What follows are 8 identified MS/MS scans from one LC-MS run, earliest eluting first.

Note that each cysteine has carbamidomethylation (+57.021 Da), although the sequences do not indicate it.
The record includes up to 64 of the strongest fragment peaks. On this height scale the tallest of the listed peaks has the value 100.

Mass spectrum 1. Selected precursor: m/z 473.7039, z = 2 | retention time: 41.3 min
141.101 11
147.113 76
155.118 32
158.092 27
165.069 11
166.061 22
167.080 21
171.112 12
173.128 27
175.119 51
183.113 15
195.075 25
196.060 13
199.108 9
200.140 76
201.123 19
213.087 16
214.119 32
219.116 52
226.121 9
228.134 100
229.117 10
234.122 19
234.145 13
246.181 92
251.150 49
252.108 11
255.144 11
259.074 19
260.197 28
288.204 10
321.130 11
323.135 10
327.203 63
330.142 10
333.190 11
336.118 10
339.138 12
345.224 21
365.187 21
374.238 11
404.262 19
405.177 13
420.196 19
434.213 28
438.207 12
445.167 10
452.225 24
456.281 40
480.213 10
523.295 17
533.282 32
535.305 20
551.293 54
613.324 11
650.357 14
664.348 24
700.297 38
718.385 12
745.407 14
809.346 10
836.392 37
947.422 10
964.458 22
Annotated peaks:
- y1 +K, 147.113
- y2 +S, 234.145
- y3 +M, 365.187
- y4 +D, 480.213
- y6 +GY, 700.297
- b2-CH4SO, 183.113
- a2, 219.116
Top candidate: M[Oxidation]VGYDMSK [high]
Mods: oxidation on M1; Mass error: -0.4 ppm; Explained intensity: 14%; Bond coverage: 5 of 7; Order taken from the database: M1-V2, G3-Y4

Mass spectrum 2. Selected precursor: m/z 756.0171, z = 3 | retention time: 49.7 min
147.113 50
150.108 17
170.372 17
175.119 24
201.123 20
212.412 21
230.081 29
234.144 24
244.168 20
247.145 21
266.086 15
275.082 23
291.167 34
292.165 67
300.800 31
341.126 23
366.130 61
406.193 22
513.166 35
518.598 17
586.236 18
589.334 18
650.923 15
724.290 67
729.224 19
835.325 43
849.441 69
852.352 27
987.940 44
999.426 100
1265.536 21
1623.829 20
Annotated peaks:
- y1 +K, 147.113
- y2 +S, 234.144
- y5 +LNQ, 589.334
- y7 +PY, 849.441
- y16 2+, 987.940
- b2 +YK, 292.165
Top candidate: YKPTCNQVECHPYLNQSK [high]
Mods: only the fixed ones; Mass error: -0.5 ppm; Explained intensity: 26%; Bond coverage: 5 of 17; Order taken from the database: Y1-K2, P3-H11, P12-Y13, L14-Q16
Probable second peptide in the scan: SDYM[Oxidation]FQCSADGSK (2+), giving y3 291.167, b3 366.130, y4 406.193, b4 513.166, y7 724.290, y8 852.352

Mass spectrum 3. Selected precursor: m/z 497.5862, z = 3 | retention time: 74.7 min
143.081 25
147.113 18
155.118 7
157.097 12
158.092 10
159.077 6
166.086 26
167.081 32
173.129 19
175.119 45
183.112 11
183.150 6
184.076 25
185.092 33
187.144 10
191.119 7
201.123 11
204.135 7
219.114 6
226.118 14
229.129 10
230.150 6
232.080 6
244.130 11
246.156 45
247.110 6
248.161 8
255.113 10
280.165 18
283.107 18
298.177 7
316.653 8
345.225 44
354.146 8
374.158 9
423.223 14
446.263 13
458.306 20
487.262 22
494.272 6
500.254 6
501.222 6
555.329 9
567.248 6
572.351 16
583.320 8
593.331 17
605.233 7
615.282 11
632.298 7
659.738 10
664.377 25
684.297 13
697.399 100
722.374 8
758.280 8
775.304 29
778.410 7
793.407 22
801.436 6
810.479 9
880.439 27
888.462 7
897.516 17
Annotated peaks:
- y1 +R, 175.119
- y4 +ATF, 494.272
- y6 +GL, 664.377
- y7 +H, 801.436
- y8 +S, 888.462
- b2 +VM[Oxidation], 247.110
- y1-NH3, 158.092
- y9-NH3 2+, 500.254
- b2-CH4SO, 183.112
- a2, 219.114
Top candidate: VM[Oxidation]LDQSHGLATFR [high]
Mods: oxidation on M2; Mass error: +1.4 ppm; Explained intensity: 13%; Bond coverage: 6 of 12; Order taken from the database: V1-M2, L3-Q5, G8-L9, A10-F12

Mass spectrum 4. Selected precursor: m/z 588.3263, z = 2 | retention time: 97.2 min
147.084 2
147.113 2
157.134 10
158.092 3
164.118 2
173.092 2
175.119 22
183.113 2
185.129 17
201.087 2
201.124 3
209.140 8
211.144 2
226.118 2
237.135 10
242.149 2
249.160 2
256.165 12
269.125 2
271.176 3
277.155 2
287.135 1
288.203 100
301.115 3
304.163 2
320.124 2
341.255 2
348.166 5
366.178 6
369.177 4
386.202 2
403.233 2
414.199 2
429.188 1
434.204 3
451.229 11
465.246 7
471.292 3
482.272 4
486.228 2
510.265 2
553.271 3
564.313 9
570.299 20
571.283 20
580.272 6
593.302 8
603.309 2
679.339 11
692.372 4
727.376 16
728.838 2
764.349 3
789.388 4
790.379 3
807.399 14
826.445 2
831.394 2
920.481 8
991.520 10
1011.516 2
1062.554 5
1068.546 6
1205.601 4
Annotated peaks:
- y1 +R, 175.119
- y2 +E, 304.163
- y3 +F, 451.229
- y4 +E, 580.272
- y5 +V, 679.339
- y6 +Q, 807.399
- y7 +L, 920.481
- y8 +A, 991.520
- y9 +A, 1062.554
- b2 +LA, 185.129
- b3 +A, 256.165
- y1-NH3, 158.092
- y2-NH3, 287.135
- y3-NH3, 434.204
- y6-H2O, 789.388
- y6-NH3, 790.379
- a2, 157.134
Top candidate: LAALQVEFER [very high]
Mods: none; Mass error: +2.9 ppm; Explained intensity: 33%; Bond coverage: 9 of 9; Protein match: Peroxisomal targeting signal 1 receptor (Pex5, Q2M2R8); Location: 268-277; Order taken from the database: none
Probable second peptide in the scan: HVEVQVFGDHHGNAVYLFER (4+), giving b2 237.135, b3 366.178, b4 465.246, y4 564.313, b5 593.302, b6 692.372, y5 727.376, y6 826.445, y9 1068.546, y10 1205.601

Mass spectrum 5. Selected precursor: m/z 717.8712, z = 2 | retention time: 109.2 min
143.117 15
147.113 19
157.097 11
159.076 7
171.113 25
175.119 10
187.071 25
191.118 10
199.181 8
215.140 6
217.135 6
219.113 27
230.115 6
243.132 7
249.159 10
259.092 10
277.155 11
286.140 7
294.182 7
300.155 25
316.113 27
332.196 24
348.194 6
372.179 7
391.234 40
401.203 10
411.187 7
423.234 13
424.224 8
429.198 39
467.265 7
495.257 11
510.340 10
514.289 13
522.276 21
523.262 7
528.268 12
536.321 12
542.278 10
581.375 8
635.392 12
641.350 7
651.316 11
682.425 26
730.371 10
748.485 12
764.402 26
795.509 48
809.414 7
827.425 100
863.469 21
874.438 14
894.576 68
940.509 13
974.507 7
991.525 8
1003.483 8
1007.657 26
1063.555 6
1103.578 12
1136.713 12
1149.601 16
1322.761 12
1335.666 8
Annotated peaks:
- y1 +K, 147.113
- y2 +F, 294.182
- y3 +P, 391.234
- y4 +M, 522.276
- y5 +E, 651.316
- y6 +L, 764.402
- y7 +V, 863.469
- y8 +Q, 991.525
- y10 +GT, 1149.601
- y12 +GE, 1335.666
- b2 +VG, 157.097
- b3 +E, 286.140
- y2-NH3, 277.155
- y7-H2O 2+, 423.234
- y8-NH3, 974.507
Top candidate: VGEGTQVLEMPFK [very high]
Mods: none; Mass error: +3.8 ppm; Explained intensity: 22%; Bond coverage: 11 of 12; Order taken from the database: G4-T5
Probable second peptide in the scan: IGEEIVITAHILK (2+), giving b2 171.113, b3 300.155, b4 429.198, y4 510.340, b5 542.278, y5 581.375, b6 641.350, y6 682.425, y7 795.509, y8 894.576, y9 1007.657, y12 1322.761

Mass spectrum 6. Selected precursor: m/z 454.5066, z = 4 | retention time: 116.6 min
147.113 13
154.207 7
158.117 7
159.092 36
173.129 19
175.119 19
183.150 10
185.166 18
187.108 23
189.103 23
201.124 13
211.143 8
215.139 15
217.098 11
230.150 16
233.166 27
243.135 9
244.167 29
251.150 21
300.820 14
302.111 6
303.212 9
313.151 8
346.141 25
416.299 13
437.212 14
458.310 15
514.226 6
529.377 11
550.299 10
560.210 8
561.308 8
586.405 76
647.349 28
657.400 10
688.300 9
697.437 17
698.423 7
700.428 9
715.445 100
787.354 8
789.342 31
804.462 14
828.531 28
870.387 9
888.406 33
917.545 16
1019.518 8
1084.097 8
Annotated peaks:
- y1 +K, 147.113
- y2 +R, 303.212
- y3 +I, 416.299
- y4 +L, 529.377
- y5 +G, 586.405
- y6 +E, 715.445
- y7 +I, 828.531
- b2 +VT, 201.124
- b7, 888.406
- y6-H2O, 697.437
- y6-NH3, 698.423
- b7-H2O, 870.387
- a2, 173.129
- int. IE-CO, 215.139
- int. TK, 230.150
- int. IE, 243.135
- int. WD, 302.111
- Imm-W, 159.092
Top candidate: VTKEEWDVIEGLIRK [very high]
Mods: none; Mass error: +1.9 ppm; Explained intensity: 49%; Bond coverage: 9 of 14; Protein match: 2,4-dienoyl-CoA reductase [(3E)-enoyl-CoA-producing], mitochondrial (Decr1, Q64591); Location: 317-331; Order taken from the database: V1-T2, K3-D7

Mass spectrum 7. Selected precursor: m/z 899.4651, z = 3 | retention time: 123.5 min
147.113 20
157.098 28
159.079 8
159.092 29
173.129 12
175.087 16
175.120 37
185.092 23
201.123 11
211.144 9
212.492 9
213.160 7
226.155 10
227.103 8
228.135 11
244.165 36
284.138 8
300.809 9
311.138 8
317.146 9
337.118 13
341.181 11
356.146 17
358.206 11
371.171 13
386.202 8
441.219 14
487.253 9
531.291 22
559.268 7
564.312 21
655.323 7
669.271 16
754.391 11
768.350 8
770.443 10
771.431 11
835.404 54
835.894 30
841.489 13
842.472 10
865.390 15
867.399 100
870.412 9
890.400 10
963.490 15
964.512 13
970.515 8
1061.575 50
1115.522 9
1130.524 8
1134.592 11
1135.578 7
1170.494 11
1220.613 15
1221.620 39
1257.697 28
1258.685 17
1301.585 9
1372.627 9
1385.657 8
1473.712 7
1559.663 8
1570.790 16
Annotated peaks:
- y1 +R, 175.120
- y3 +HE, 441.219
- y5 +VD, 655.323
- y6 +V, 754.391
- y8 +PL, 964.512
- y9 +P, 1061.575
- y9 2+, 531.291
- y11 +PV, 1257.697
- y17 2+, 963.490
- b3 +TTN, 317.146
- b5 +LE, 559.268
- b7 +LV, 771.431
- b2-H2O, 185.092
- int. PEE, 356.146
- int. PEEPSE, 669.271
Top candidate: TTNLELVPEEPSEPVPPLVVDHER [high]
Mods: none; Mass error: +1.1 ppm; Explained intensity: 27%; Bond coverage: 10 of 23; Protein match: ATPase family, AAA domain containing 2B (Atad2b, A0A0G2JX30); Location: 1372-1395; Order taken from the database: T1-N3, L4-E5, L6-V7, P8-E13, P14-V15, P17-L18, V20-D21, H22-E23
Probable second peptide in the scan: SPWSM[Oxidation]DENLM[Oxidation]HISYEAGILENPK (3+), giving y1 147.113, y2 244.165, b3 371.171, y4 487.253, y7 770.443, y9 970.515, y11 1220.613

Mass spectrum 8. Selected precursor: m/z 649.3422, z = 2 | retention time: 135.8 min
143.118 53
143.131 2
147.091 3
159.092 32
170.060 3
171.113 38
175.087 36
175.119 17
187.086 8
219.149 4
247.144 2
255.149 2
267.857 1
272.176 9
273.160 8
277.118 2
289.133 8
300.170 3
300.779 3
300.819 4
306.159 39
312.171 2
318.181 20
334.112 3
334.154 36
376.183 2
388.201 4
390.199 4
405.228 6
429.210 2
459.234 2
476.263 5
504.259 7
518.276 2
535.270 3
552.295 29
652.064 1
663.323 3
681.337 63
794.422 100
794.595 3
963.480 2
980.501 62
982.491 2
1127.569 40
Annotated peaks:
- y1 +R, 175.119
- y2 +M, 306.159
- y3 +V, 405.228
- y4 +F, 552.295
- y5 +E, 681.337
- y6 +I, 794.422
- y7 +W, 980.501
- y8 +F, 1127.569
- b2 +AV, 171.113
- b3 +F, 318.181
- b4 +W, 504.259
- y2-NH3, 289.133
- y3-NH3, 388.201
- y4-NH3, 535.270
- y5-H2O, 663.323
- y7-NH3, 963.480
- b3-H2O, 300.170
- a2, 143.118
- a4, 476.263
- int. VF-CO, 219.149
- int. VF, 247.144
- int. EF, 277.118
- int. FW, 334.154
- int. IEF, 390.199
- int. WIE, 429.210
- Imm-W, 159.092
Top candidate: AVFWIEFVMR [very high]
Mods: none; Mass error: +0.7 ppm; Explained intensity: 86%; Bond coverage: 8 of 9; Order taken from the database: A1-V2

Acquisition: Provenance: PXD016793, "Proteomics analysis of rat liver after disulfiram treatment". This sample is of Rattus norvegicus origin. Experimental condition: strain: Sprague-Dawley; material: liver; treatment: disulfiram; dose: 100 mg/kg body weight; medium: standard diet; time: 12 weeks. The protein sample was treated with trypsin for digestion. Instrument: Q Exactive; fragmentation: HCD.